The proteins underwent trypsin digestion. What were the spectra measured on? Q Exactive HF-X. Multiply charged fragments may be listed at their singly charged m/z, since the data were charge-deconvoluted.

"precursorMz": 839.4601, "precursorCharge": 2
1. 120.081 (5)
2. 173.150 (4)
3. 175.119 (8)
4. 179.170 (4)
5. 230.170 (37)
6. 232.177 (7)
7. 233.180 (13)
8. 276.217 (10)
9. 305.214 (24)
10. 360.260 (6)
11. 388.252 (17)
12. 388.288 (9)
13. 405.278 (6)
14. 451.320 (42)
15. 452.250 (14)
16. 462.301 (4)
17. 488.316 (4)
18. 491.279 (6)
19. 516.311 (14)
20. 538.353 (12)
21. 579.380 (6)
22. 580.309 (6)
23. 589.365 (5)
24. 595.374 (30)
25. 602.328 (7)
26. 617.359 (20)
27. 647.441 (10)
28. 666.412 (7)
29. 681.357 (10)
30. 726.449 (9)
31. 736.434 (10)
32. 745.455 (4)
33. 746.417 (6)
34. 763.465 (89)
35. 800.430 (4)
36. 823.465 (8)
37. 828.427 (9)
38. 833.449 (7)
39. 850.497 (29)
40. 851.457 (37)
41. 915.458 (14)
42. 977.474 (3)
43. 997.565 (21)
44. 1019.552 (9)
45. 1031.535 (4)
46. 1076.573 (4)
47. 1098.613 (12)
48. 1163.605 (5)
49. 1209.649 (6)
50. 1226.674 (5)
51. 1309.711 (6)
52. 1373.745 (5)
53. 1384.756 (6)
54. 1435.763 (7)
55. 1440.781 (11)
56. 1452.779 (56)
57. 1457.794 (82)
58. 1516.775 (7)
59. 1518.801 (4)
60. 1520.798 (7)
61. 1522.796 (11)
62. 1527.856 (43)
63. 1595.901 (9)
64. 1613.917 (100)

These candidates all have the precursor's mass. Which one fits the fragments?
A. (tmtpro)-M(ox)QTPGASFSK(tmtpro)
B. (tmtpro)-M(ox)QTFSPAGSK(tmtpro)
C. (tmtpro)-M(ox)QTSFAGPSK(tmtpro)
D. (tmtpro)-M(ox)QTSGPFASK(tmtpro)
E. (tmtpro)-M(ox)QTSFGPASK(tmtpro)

(tmtpro)-M(ox)QTFSPAGSK(tmtpro), candidate B. Matches (b and y ions) = 8 for A, 14 for B, 10 for C, 8 for D and 10 for E.

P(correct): 99%
Peak annotations: [(120.081, "Imm-F"), (305.214, "whole tag"), (451.320, "y1"), (452.250, "b1"), (516.311, "b2-CH4SO"), (538.353, "y2"), (580.309, "b2"), (595.374, "y3"), (617.359, "b3-CH4SO"), (666.412, "y4"), (681.357, "b3"), (745.455, "y5-H2O"), (763.465, "y5"), (800.430, "a4"), (828.427, "b4"), (850.497, "y6"), (851.457, "b5-CH4SO"), (915.458, "b5"), (997.565, "y7"), (1019.552, "b7-CH4SO"), (1076.573, "b8-CH4SO"), (1098.613, "y8"), (1163.605, "b9-CH4SO"), (1209.649, "y9-NH3"), (1226.674, "y9")]